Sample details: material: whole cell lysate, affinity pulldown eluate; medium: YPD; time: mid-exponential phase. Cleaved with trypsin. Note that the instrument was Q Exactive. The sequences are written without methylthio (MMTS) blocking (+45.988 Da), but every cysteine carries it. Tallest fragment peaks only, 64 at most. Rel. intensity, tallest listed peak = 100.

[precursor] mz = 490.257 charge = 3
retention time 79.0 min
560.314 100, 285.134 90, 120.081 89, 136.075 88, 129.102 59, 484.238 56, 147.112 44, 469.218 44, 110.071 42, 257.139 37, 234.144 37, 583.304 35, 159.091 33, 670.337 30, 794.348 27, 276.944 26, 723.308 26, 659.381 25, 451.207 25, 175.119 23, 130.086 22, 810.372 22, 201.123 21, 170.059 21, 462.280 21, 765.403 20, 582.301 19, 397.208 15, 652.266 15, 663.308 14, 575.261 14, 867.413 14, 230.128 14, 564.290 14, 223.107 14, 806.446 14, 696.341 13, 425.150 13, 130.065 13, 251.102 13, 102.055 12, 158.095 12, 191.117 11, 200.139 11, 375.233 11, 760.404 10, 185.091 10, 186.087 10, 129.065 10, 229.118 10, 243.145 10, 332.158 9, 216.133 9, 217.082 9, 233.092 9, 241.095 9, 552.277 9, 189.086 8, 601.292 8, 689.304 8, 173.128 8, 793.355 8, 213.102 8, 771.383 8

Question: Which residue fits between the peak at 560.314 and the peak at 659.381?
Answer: That is a gap of 99.067, so it matches valine (V) (residue mass 99.068).

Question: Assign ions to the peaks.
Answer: 175.119 -> y_1 +R; 375.233 -> y_3 +IS; 560.314 -> y_5 +AN; 659.381 -> y_6 +V; 806.446 -> y_7 +F; 243.145 -> b_2 +NK; 663.308 -> b_5 +EYQ; 332.158 -> b_5(2+); 810.372 -> b_6 +F; 793.355 -> b_6-NH3; 102.055 -> imm. E; 120.081 -> imm. F; 136.075 -> imm. Y

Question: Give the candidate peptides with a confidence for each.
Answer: NKEYQFVANISR (prob. 99%)

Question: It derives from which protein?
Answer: Intermembrane lipid transfer protein VPS13 (VPS13, Q07878), residues 1478 to 1489.

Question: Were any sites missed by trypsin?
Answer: After K2; 1 in total.

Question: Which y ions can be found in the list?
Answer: y1, y3, y5, y6 and y7.